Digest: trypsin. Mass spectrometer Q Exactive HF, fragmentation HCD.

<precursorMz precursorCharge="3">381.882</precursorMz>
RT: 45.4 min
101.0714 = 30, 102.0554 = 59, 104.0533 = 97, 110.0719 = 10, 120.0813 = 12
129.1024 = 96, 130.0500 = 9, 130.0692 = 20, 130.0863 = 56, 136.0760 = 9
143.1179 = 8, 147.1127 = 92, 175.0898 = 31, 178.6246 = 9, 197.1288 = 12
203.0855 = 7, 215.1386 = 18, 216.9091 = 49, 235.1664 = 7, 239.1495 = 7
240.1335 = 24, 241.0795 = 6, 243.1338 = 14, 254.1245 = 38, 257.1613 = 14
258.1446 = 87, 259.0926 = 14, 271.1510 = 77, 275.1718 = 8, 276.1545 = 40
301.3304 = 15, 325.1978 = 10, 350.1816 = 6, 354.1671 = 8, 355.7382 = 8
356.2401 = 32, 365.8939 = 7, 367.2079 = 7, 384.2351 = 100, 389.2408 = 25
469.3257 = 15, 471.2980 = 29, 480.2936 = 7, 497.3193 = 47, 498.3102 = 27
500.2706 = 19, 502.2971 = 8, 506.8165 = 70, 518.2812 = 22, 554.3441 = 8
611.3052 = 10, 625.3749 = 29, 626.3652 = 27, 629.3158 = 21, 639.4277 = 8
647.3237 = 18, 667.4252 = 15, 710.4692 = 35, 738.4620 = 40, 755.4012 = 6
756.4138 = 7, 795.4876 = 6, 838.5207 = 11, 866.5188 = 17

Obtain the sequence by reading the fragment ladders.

Precursor neutral mass is 1142.624 Da (m/z 381.882, charge state 3+).

y ions, from the C-terminus, starting at water plus a proton (19.018):
y1 147.1127: +128.0949 = K
y2 276.1545: +129.0418 = E
y3 389.2408: +113.0863 = L/I
y4 518.2812: +129.0404 = E
y5 647.3237: +129.0425 = E
Going from the last y ion to the whole peptide (MH+): 496.31 = an unread stretch

With a proton (1.007) as the starting point, the b ladder from the N-terminus reads:
b2 271.1510: +270.1437 = a gap consistent with N + R
b3 384.2351: +113.0841 = L/I
b4 497.3193: +113.0842 = L/I
b5 626.3652: +129.0459 = E
b6 755.4012: +129.0360 = E
Final b -> MH+ less water: 370.22 = an unread stretch

Reading, N- to C-terminus: [gap 270.1437]LLEELEK (unresolved stretches are given as masses). Any L could be I.

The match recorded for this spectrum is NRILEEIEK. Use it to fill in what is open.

Gap 270.1437 -> NR (270.144)
Total: 1142.630 Da calculated, 1142.624 Da from the precursor.

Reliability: 0.99
What each peak is:
y1	147.1127
y2	276.1545
y3	389.2408
y4	518.2812
y5	647.3237
b2	271.1510
b3	384.2351
b4	497.3193
b5	626.3652
b6	755.4012
y1-H2O	129.1024
y1-NH3	130.0863
y2-H2O	258.1446
y2-NH3++	130.0692
y4-H2O	500.2706
y5-H2O	629.3158
b2-NH3	254.1245
b3-NH3	367.2079
b4-NH3	480.2936
a3	356.2401
a4	469.3257
int(LE-CO)	215.1386
int(EE-H2O)	241.0795
int(LE)	243.1338
int(EE)	259.0926
imm. E	102.0554